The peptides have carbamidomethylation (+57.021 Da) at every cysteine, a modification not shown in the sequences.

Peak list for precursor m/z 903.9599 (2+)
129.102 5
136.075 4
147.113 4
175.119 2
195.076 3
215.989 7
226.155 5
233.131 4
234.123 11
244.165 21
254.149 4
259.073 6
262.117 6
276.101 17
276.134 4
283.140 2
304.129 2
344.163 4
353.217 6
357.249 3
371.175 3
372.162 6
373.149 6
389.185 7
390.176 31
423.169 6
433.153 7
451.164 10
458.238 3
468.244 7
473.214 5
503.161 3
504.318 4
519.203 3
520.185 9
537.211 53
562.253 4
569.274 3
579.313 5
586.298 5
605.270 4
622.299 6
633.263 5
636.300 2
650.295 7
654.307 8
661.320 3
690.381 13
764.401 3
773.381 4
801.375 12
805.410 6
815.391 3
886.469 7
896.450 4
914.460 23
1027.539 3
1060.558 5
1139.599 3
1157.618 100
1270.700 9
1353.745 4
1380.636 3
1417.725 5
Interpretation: NFQM(ox)IPGVVDGEFLPK
How sure: 99%
Modified residues: oxidation on M4 | Formula: C83H127N19O24S | Theoretical neutral mass: 1805.9022 Da | Mass error: +1.7 ppm | Explained intensity: 75% | Species: Mus musculus | Measured neutral mass: 1805.905 Da
Fragment annotation: 1157.618 is y(11)+; 537.211 is b(4)+; 390.176 is b(3)+; 244.165 is y(2)+; 276.101 is internal-QM(ox); 690.381 is y(6)+; 234.123 is a(2)+; 1270.700 is y(12)+; 520.185 is b(4)-NH3+; 886.469 is y(8)-H2O+; 650.295 is b(5)+; 389.185 is internal-QM(ox)I; 468.244 is internal-PGVVD; 262.117 is b(2)+; 353.217 is internal-PGVV; 622.299 is a(5)+; 373.149 is b(3)-NH3+; 805.410 is y(7)+; 423.169 is internal-FQM(ox); 372.162 is b(3)-H2O+; 1060.558 is y(10)+; 1417.725 is y(13)+; 226.155 is y(2)-H2O+; 579.313 is y(11)++; 129.102 is y(1)-H2O+; 586.298 is b(5)-CH4SO+; 633.263 is b(5)-NH3+; 473.214 is b(4)-CH4SO+; 504.318 is y(4)+; 276.134 is internal-FQ; 147.113 is y(1)+; 254.149 is internal-PGV; 1353.745 is y(13)-CH4SO+; 764.401 is y(14)-H2O++; 1139.599 is y(11)-H2O+; 519.203 is b(4)-H2O+; 357.249 is y(3)+

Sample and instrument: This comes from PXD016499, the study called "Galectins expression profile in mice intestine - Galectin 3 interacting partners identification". Taxonomy: Mus musculus. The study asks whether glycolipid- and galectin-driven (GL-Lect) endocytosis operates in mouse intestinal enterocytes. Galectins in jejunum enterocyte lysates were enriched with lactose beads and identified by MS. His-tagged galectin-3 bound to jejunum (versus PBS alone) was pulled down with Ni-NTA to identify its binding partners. The protein sample was treated with trypsin for digestion. For these spectra the fragmentation method was HCD.